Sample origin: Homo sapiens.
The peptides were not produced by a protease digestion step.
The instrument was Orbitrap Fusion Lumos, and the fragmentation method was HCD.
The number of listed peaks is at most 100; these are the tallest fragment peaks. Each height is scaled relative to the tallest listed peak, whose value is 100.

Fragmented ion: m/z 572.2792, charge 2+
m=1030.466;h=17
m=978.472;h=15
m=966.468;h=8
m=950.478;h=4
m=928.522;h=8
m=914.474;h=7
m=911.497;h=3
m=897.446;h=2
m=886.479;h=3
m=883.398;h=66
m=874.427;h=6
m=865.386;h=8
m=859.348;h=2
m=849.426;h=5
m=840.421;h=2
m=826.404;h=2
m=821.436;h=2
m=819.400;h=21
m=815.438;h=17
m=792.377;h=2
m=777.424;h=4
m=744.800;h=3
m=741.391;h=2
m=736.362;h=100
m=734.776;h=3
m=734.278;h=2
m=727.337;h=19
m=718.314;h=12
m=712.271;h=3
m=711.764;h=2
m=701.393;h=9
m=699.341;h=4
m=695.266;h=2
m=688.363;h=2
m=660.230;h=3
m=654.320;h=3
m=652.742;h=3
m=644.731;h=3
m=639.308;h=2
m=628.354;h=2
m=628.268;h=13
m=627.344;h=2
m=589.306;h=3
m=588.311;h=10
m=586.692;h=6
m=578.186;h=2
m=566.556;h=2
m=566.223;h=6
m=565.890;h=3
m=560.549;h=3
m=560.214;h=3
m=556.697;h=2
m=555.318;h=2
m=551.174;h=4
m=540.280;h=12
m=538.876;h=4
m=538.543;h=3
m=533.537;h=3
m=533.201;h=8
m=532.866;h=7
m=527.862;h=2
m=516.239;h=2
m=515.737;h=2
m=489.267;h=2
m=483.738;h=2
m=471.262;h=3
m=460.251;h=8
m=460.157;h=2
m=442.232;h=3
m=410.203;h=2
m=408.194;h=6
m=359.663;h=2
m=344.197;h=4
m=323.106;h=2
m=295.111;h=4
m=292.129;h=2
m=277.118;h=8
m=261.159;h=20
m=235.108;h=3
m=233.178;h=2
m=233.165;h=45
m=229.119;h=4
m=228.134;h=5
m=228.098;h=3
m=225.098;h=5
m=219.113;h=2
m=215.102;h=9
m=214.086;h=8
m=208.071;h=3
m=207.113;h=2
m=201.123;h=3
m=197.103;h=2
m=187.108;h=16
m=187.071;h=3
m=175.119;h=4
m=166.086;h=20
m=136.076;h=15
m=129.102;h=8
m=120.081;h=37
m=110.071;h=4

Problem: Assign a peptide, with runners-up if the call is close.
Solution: LFM[Oxidation]PRSTEF
Estimated probability: 99%

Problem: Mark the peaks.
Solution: y6 at 736.36, y7 at 883.40, a2 at 233.17, imm(F) at 120.08, y7-CH4SO at 819.40, b2 at 261.16, y1 at 166.09, y8 at 1030.47, b8 at 978.47, precursor-CH4SO++ at 540.28, y8-CH4SO at 966.47, y2-H2O at 277.12, y7-H2O at 865.39, b8-CH4SO at 914.47, b3 at 408.19, b7 at 849.43, FM[Oxidation] internal at 295.11, a8 at 950.48, b3-CH4SO at 344.20, y5 at 639.31, y8++ isotope at 516.24, y8++ at 515.74, y8-CH4SO++ at 483.74, a7 at 821.44

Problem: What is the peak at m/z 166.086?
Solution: At m/z 166.086 the ion is y1, which denotes the last residue (F), charge 1+.

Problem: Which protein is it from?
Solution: Coiled-coil domain-containing protein 71L (CCDC71L, Q8N9Z2), residues 62 to 70.

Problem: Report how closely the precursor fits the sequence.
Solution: Calculated m/z: 572.2788; error: +0.7 ppm.